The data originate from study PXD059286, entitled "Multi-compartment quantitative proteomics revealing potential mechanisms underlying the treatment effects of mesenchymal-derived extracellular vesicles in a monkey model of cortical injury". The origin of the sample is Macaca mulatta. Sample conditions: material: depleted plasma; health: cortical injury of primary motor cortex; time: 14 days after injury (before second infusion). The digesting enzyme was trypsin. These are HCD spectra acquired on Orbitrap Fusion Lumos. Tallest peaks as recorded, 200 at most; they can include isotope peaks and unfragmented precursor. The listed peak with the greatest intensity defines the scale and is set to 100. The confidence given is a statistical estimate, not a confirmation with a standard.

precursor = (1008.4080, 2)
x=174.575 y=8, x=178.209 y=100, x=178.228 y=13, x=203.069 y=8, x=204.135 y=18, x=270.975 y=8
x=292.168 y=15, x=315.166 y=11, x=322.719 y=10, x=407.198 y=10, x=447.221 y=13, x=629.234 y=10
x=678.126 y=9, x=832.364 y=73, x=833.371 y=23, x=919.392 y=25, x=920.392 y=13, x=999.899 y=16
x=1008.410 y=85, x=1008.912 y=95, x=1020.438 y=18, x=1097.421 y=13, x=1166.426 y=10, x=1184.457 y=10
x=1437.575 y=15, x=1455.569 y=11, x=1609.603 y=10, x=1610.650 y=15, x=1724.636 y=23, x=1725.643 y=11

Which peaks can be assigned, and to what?
| m/z | ion |
|---|---|
| 204.135 | y2 |
| 292.168 | b2 |
| 315.166 | y3-H2O |
| 407.198 | b3 |
| 447.221 | y4 |
| 629.234 | internal-PC[Carbamidomethyl]QNE |
| 832.364 | y7 |
| 833.371 | y7 13C |
| 919.392 | y8 |
| 920.392 | y8 13C |
| 999.899 | p-NH3^2 |
| 1008.410 | p^2 |
| 1008.912 | p^2 13C |
| 1020.438 | y9 |
| 1097.421 | b9 |
| 1166.426 | b10-H2O |
| 1184.457 | b10 |
| 1437.575 | y12 |
| 1609.603 | y14 |
| 1724.636 | y15 |
| 1725.643 | y15 13C |

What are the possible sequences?
1. YKDGDQC[Carbamidomethyl]ETSPC[Carbamidomethyl]QNEGK (prob. 0.99)

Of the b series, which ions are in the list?
b2, b3, b9 and b10.

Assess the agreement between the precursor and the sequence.
The mass error is +0.9 ppm, as the calculated m/z is 1008.4071.